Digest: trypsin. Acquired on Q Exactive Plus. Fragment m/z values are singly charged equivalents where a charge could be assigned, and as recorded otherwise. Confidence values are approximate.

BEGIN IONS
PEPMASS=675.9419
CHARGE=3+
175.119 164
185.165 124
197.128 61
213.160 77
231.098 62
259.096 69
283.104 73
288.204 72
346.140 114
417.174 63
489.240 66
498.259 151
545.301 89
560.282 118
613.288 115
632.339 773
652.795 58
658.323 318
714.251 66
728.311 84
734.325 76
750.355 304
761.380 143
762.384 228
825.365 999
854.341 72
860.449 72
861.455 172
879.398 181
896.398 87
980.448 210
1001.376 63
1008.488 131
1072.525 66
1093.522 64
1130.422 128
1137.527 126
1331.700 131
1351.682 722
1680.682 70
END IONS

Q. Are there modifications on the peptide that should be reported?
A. Yes (cyclisation to pyroglutamate on the N-terminus and oxidation on M9).

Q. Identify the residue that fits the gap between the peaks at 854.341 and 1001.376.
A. Here the gap is 147.035, a match for methionine (M) with oxidation with its residue mass of 147.035.

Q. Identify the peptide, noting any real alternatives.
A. [-17.0265]-QSFADGHQM[+15.9949]EAPDDWHR
Conf.: 0.99

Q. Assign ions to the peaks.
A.
m/z 175.119: y1
m/z 498.259: y3
m/z 613.288: y4
m/z 728.311: y5
m/z 825.365: y6
m/z 896.398: y7
m/z 1680.682: y14
m/z 346.140: b3
m/z 417.174: b4
m/z 854.341: b8
m/z 1001.376: b9
m/z 1130.422: b10